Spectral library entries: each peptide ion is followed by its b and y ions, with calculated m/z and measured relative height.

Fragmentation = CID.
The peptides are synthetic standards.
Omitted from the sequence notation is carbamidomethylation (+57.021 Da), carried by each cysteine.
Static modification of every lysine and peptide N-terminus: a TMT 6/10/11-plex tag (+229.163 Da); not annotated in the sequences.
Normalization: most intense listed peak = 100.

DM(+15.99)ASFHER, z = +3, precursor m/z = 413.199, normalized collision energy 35
175.119=38 (y1)
221.114=38 (y3²⁺)
294.648=25 (y4²⁺)
304.162=50 (y2)
338.164=25 (y5²⁺)
345.197=50 (b1)
373.683=12 (y6²⁺)
441.220=100 (y3)
447.200=25 (y7²⁺)
467.718=25 (b6²⁺)
492.233=38 (b2)
532.239=50 (b7²⁺)
563.270=38 (b3)
588.289=62 (y4)
650.302=25 (b4)
675.321=25 (y5)

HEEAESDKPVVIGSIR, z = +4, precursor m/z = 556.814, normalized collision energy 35
248.639=1 (b2²⁺)
273.174=3 (y5²⁺)
313.161=11 (b3²⁺)
322.708=1 (y6²⁺)
348.679=13 (b4²⁺)
367.229=4 (b1)
375.235=2 (y3)
399.934=4 (y9³⁺)
413.201=22 (b5²⁺)
420.769=30 (y8²⁺)
432.257=22 (y4)
456.717=16 (b6²⁺)
462.242=100 (b8³⁺)
494.593=16 (b9³⁺)
496.272=3 (b2)
514.230=12 (b7²⁺)
527.616=32 (b10³⁺)
533.980=2 (y13³⁺)
545.341=19 (y5)
598.333=6 (b12³⁺)
599.398=9 (y9²⁺)
617.340=3 (b13³⁺)
625.314=3 (b3)
644.409=17 (y6)
646.351=2 (b14³⁺)
656.911=10 (y10²⁺)
684.046=3 (b15³⁺)
692.859=69 (b8²⁺)
696.351=3 (b4)
700.427=20 (y11²⁺)
743.477=3 (y7)
764.948=8 (y12²⁺)
790.920=9 (b10²⁺)
800.467=6 (y13²⁺)
825.394=1 (b5)
840.530=30 (y8)

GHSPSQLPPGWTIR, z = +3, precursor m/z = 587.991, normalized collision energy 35
348.187=3 (b5²⁺)
365.206=5 (y6²⁺)
389.251=5 (y3)
412.217=64 (b6²⁺)
413.732=56 (y7²⁺)
424.251=5 (b2)
468.759=100 (b7²⁺)
470.274=4 (y8²⁺)
511.283=14 (b3)
517.285=10 (b8²⁺)
534.303=2 (y9²⁺)
565.811=5 (b9²⁺)
575.330=3 (y4)
577.819=4 (y10²⁺)
626.346=8 (y11²⁺)
632.352=3 (y5)
669.862=4 (y12²⁺)
687.362=2 (b11²⁺)
695.367=4 (b5)
729.404=20 (y6)
738.391=2 (y13²⁺)
794.428=3 (b13²⁺)
823.426=4 (b6)
826.457=86 (y7)
936.510=23 (b7)
939.541=5 (y8)

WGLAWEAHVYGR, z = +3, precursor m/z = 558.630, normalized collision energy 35
175.119=5 (y1)
232.140=5 (y2)
316.169=44 (y5²⁺)
351.688=35 (y6²⁺)
395.204=66 (y3)
416.250=11 (b1)
473.271=13 (b2)
494.272=96 (y4)
509.249=26 (y8²⁺)
544.767=14 (y9²⁺)
586.355=30 (b3)
590.809=64 (b8²⁺)
601.309=1 (y10²⁺)
629.820=7 (y11²⁺)
631.331=77 (y5)
640.343=35 (b9²⁺)
657.392=100 (b4)
702.368=57 (y6)
721.875=14 (b10²⁺)
750.385=11 (b11²⁺)
831.411=23 (y7)
843.471=34 (b5)
972.514=32 (b6)
1017.490=5 (y8)
1043.551=39 (b7)
1088.527=1 (y9)